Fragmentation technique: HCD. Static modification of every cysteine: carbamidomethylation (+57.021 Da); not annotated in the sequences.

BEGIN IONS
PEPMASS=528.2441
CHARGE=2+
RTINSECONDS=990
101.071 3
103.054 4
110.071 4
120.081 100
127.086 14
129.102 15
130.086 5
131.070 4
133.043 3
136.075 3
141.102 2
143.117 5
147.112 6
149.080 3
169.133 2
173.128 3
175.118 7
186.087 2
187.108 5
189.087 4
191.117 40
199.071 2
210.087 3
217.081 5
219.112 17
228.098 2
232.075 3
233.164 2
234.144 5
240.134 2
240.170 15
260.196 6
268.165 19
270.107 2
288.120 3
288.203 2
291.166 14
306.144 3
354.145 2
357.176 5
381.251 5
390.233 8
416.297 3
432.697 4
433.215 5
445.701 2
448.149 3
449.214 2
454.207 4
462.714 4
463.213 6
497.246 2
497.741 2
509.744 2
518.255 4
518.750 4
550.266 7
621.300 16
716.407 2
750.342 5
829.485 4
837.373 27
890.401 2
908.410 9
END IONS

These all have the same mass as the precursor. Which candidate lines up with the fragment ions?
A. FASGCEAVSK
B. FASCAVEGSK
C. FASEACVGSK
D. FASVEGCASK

Answer: C

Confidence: 99%
Labelled peaks: immonium F (120.081), y1-H2O (129.102), y1-NH3 (130.086), immonium C(cam) (133.043), y1 (147.112), int SE-CO (189.087), a2 (191.117), int SE-H2O (199.071), int SE (217.081), b2 (219.112), int AC (232.075), y2 (234.144), int ASE-H2O (270.107), int ASE (288.120), y3 (291.166), b3 (306.144), y4 (390.233), y9-H2O++ (445.701), int SEAC (448.149), y5 (550.266), y6 (621.300), y7 (750.342), y8 (837.373), y9-H2O (890.401), y9 (908.410)